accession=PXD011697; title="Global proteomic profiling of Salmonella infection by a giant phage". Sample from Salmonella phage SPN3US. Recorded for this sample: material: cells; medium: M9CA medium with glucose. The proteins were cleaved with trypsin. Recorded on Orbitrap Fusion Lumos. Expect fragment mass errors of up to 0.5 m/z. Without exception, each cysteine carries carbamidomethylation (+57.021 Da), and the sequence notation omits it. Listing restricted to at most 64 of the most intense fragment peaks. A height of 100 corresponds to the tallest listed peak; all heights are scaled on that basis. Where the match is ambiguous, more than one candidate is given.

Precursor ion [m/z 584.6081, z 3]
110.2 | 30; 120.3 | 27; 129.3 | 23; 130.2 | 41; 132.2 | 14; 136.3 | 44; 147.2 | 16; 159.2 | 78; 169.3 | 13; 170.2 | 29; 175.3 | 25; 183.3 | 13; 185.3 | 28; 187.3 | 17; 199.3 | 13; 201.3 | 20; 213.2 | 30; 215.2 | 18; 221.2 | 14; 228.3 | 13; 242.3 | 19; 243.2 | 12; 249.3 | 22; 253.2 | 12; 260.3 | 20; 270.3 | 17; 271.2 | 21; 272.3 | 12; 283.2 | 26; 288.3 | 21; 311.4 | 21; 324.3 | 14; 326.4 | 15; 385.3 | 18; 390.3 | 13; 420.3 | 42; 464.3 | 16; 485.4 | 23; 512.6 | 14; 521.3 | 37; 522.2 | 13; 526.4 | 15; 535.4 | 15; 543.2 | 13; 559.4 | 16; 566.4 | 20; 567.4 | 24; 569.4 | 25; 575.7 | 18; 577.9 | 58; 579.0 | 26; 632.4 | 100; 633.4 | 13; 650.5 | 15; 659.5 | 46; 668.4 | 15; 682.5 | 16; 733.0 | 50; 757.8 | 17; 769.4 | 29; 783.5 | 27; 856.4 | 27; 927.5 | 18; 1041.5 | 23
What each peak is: immonium H (110.2); immonium F (120.3); immonium Y (136.3); immonium W (159.2); y1 (175.3); a2 (260.3); y7 2+ (385.3); y4 (420.3); y9 2+ (464.3); y10 2+ (521.3); y5 (535.4); y11 2+ (577.9); y6 (632.4); y6 isotope (633.4); y12 2+ (659.5); y13 2+ (733.0); y7 (769.4); y14 2+ (783.5); y8 (856.4); y9 (927.5); y10 (1041.5)
Plausible peptides:
1. WTFYLNASHPDTGSR	firm, 99%
Modifications: none; Chemical formula: C79H110N22O24; Theoretical neutral mass: 1750.8063 Da; Matched intensity: 48%; Backbone bonds with an ion: 12 of 14; Organism: Salmonella phage